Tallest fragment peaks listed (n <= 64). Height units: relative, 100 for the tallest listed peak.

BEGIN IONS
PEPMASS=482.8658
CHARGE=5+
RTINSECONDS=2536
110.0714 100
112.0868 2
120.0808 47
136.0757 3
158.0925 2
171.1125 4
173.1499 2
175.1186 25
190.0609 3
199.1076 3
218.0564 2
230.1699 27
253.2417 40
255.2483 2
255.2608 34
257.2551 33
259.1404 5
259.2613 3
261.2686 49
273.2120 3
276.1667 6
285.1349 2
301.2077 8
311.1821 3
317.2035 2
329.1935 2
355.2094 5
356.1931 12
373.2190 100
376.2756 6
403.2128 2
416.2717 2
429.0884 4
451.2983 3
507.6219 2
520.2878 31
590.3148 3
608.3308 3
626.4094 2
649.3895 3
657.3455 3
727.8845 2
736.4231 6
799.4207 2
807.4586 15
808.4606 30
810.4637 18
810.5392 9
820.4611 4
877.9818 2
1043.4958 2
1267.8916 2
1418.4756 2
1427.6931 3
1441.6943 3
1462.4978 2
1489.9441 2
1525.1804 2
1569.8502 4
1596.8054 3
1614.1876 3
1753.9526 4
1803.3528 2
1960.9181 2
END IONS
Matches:
* [TMT6plex]-APK[TMT6plex]EERPTQGSNHFPTR	0.99
Modifications: a TMT 6/10/11-plex tag on the N-terminus and a TMT 6/10/11-plex tag on K3; Calculated monoisotopic mass: 2409.2919 Da; Backbone bonds with an ion: 8 of 16; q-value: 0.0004; Protein: Splicing factor, arginine/serine-rich 12 (MGAL_10B039825, A0A8B6BUN8); Observed mass: 2409.293 Da; Order not shown by the fragments: P2-T8, Q9-S11
Explained peaks:
- 175.1186: y1
- 276.1667: y2
- 373.2190: y3
- 520.2878: y4
- 657.3455: y5
- 1043.4958: y9
- 301.2077: b1
- 820.4611: b11++
- 1753.9526: b12
- 158.0925: y1-NH3
- 259.1404: y2-NH3
- 355.2094: y3-H2O
- 356.1931: y3-NH3
- 273.2120: a1
- 171.1125: int. PT-CO
- 199.1076: int. PT
- 285.1349: int. HF
- 110.0714: imm H
- 112.0868: imm R-NH3
- 120.0808: imm F
- 230.1699: whole tag

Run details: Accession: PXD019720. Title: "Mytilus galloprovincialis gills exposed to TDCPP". Sample from Mytilus galloprovincialis. The sample: run type: fraction series; material: gills; mixed conditions: control, solvent control (acetone) and TDCPP 10 µg/L at 7 and 28 days; extract: high pH reversed-phase peptide fraction; fraction: fraction 7. Cleaved with trypsin. MS used: LTQ Orbitrap Elite.